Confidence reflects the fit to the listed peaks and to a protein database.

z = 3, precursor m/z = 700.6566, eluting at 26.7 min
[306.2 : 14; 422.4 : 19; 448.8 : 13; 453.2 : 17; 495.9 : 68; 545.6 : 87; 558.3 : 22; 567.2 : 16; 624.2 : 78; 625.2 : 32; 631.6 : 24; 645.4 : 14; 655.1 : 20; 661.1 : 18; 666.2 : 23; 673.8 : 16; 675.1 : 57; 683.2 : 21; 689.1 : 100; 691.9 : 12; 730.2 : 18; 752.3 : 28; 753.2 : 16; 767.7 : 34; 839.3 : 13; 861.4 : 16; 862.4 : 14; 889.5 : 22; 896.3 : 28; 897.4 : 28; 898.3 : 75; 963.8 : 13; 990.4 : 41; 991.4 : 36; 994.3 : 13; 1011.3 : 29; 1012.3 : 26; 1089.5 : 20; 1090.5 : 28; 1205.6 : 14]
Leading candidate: [TMT6plex]-AGSISSEEVDGSQGNM[Oxidation]MR (65%); else [TMT6plex]-AGSISSEEVDGSQGNMM[Oxidation]R (35%)
From protein: Biorientation of chromosomes in cell division protein 1-like 1 (BOD1L1, Q8NFC6) | Position in protein: 1699-1716 | Taxon: Homo sapiens
Peak labels under the best match: 545.6 [b9++]; 624.2 [y5]; 898.3 [b16++]; 495.9 [b8++]; 675.1 [b12++]; 990.4 [b8]; 767.7 [b14++]; 625.2 [y5 M+1]; 1011.3 [y9]; 896.3 [y8]; 752.3 [y6]; 631.6 [b11++]; 558.3 [b4]; 1089.5 [b9]; 453.2 [y3]; 753.2 [y6 M+1]; 861.4 [b7]; 567.2 [y4]; 306.2 [y2]; 645.4 [b5]; 839.3 [y7]; 448.8 [y8++]; 963.8 [b17++]

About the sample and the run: Origin (species): Homo sapiens. Sample details: run type: fraction series; strain: Jurkat; material: cells; health: T-cell acute lymphoblastic leukemia cell line; time: 4 hours; tmt channels: vehicle (DMSO) x3, ALV1 1 µM, ALV2 1 µM; fraction: 6. Proteolysis was carried out with trypsin. The measurements used Orbitrap Fusion Lumos as the mass spectrometer and CID for fragmentation. Low-resolution MS/MS; allow 0.5 m/z on fragment masses.